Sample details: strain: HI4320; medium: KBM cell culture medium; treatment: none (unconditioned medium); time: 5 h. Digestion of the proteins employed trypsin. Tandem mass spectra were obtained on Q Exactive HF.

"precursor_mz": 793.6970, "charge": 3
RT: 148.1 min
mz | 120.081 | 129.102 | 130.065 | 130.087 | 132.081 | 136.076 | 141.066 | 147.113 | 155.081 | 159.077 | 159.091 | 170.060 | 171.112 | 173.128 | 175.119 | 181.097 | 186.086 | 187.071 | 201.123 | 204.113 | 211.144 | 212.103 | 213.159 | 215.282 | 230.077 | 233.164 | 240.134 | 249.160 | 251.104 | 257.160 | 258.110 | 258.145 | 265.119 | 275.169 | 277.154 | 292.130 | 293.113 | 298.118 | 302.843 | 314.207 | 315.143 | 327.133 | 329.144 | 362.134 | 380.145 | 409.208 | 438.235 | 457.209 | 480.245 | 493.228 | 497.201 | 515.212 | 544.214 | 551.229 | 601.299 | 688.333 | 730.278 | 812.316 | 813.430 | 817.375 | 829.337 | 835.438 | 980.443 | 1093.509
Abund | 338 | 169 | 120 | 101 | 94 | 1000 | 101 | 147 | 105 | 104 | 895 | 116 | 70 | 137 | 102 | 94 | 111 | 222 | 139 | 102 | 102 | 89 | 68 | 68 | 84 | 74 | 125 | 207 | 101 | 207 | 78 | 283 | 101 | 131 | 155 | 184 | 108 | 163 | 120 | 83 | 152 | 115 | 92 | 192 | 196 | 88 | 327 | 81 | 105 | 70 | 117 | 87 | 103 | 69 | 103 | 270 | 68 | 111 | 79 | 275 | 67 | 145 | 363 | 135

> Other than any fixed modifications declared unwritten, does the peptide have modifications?
No, there is none to report.

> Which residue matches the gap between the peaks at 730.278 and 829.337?
That is a gap of 99.059, so it matches valine (V) (residue mass 99.068).

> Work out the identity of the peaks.
y1 +K (147.113), y2 +Q (275.169), y3 +Y (438.235), y4 +Y (601.299), y5 +S (688.333), y6 +E (817.375), y7 +Y (980.443), y8 +L (1093.509), b2 +GE (187.071), b6 (730.278), b7 +V (829.337), y1-H2O (129.102), y1-NH3 (130.087), y2-H2O (257.160), y2-NH3 (258.145), b7-NH3 (812.316), a2 (159.077), TV-CO internal (173.128), TV internal (201.123), VL internal (213.159), ND internal (230.077), LY-CO internal (249.160), SY internal (251.104), GEA internal (258.110), YE-CO internal (265.119), LY internal (277.154), YQ internal (292.130), YE internal (293.113), TVL internal (314.207), WQ internal (315.143), YY internal (327.133), NDV internal (329.144), YES-H2O internal (362.134), YES internal (380.145), LYES internal (493.228), WQND internal (544.214), imm(Y) (136.076), imm(W) (159.091)

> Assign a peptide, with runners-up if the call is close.
GEWQNDVGEATVLYESYYQK (confidence 99%)

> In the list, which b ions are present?
b2, b6 and b7.

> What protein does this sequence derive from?
Putrescine-binding periplasmic protein (potD, B4EYH9, Proteus mirabilis), residues 323 to 342.

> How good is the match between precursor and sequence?
The m/z should be 793.6974 in theory, so the error is -0.5 ppm.

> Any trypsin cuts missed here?
No site was missed.